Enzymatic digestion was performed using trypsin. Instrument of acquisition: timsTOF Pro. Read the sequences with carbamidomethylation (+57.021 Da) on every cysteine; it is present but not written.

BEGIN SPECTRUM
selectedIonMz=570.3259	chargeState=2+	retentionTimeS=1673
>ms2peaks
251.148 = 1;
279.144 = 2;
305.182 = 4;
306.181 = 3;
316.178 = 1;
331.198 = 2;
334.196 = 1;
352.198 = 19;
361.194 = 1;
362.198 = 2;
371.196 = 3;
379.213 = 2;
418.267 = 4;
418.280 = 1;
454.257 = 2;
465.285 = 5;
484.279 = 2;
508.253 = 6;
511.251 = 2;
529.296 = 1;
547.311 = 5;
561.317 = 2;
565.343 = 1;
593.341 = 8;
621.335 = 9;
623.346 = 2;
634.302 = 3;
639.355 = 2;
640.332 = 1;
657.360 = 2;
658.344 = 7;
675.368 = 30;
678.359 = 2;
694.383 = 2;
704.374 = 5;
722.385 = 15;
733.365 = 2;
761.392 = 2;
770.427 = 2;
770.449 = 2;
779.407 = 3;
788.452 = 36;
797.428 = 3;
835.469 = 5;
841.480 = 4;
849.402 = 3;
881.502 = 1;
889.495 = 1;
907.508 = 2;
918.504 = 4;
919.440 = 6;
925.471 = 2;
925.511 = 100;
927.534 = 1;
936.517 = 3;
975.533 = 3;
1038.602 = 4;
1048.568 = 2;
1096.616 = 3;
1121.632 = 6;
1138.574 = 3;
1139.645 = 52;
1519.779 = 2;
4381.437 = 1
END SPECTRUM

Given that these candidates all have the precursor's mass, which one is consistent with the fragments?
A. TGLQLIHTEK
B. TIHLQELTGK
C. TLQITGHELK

B; TIHLQELTGK. The b and y ions that match come to 1 for A, 13 for B and 2 for C.

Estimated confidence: firm
Assignments: 251.148 is internal IH, 305.182 is y(3), 352.198 is b(3), 371.196 is internal LQE, 418.267 is y(4), 454.257 is y(8)-H2O++, 465.285 is b(4), 484.279 is internal LQEL, 508.253 is internal HLQE, 529.296 is y(5)-H2O, 547.311 is y(5), 561.317 is precursor-H2O++, 565.343 is a(5), 593.341 is b(5), 657.360 is y(6)-H2O, 658.344 is y(6)-NH3, 675.368 is y(6), 704.374 is b(6)-H2O, 722.385 is b(6), 770.449 is y(7)-H2O, 788.452 is y(7), 835.469 is b(7), 907.508 is y(8)-H2O, 918.504 is b(8)-H2O, 925.511 is y(8), 936.517 is b(8), 975.533 is b(9)-H2O, 1038.602 is y(9), 1139.645 is precursor